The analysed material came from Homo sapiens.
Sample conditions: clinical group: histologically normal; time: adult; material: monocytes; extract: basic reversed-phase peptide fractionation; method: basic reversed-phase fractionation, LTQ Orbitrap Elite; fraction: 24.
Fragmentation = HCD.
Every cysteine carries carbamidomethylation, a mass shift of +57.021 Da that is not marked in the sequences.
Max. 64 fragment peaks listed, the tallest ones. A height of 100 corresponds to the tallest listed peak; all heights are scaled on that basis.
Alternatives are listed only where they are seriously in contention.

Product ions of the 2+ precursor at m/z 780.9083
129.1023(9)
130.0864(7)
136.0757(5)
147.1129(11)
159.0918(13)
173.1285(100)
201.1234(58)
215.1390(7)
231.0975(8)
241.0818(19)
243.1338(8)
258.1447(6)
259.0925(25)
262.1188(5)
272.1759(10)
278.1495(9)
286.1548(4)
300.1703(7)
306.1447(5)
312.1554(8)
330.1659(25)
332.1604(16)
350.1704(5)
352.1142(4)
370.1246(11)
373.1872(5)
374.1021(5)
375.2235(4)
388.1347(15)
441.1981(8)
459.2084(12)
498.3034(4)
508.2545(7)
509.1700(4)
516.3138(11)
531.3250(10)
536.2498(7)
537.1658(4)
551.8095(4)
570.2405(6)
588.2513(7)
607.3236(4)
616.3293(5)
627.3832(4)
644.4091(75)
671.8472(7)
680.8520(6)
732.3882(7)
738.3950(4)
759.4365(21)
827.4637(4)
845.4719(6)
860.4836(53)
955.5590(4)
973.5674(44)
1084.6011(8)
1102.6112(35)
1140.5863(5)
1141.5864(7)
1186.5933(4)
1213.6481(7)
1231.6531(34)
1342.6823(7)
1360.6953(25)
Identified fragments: 173.1285 -> a2 | 644.4091 -> y5 | 201.1234 -> b2 | 860.4836 -> y7 | 973.5674 -> y8 | 1102.6112 -> y9 | 1231.6531 -> y10 | 259.0925 -> int. EE | 330.1659 -> b3 | 1360.6953 -> y11 | 759.4365 -> y6 | 241.0818 -> int. EE-H2O | 388.1347 -> int. EEE | 459.2084 -> b4 | 370.1246 -> int. EEE-H2O | 147.1129 -> y1 | 531.3250 -> y4 | 129.1023 -> y1-H2O | 243.1338 -> int. LE | 441.1981 -> b4-H2O | 312.1554 -> b3-H2O | 1084.6011 -> y9-H2O | 231.0975 -> int. EE-CO | 588.2513 -> b5 | 671.8472 -> y11-H2O++ | 215.1390 -> int. LT | 130.0864 -> y1-NH3 | 1213.6481 -> y10-H2O | 1342.6823 -> y11-H2O | 570.2405 -> b5-H2O | 680.8520 -> y11++ | 258.1447 -> y2-H2O | 616.3293 -> y10++ | 955.5590 -> y8-H2O | 375.2235 -> y3 | 498.3034 -> int. LRVE | 551.8095 -> y9++ | 1186.5933 -> b10 | 607.3236 -> y10-H2O++ | 627.3832 -> y5-NH3
Candidates, best first:
1. SLEEELTDLRVEK (near certain, 99%)
Mods: none; Formula: C66H113N17O26; Theoretical neutral mass: 1559.8043 Da; Intensity explained: 82%; Source protein: FK506-binding protein 15 (FKBP15, Q5T1M5); Location: 724-736; Neutral mass: 1559.802 Da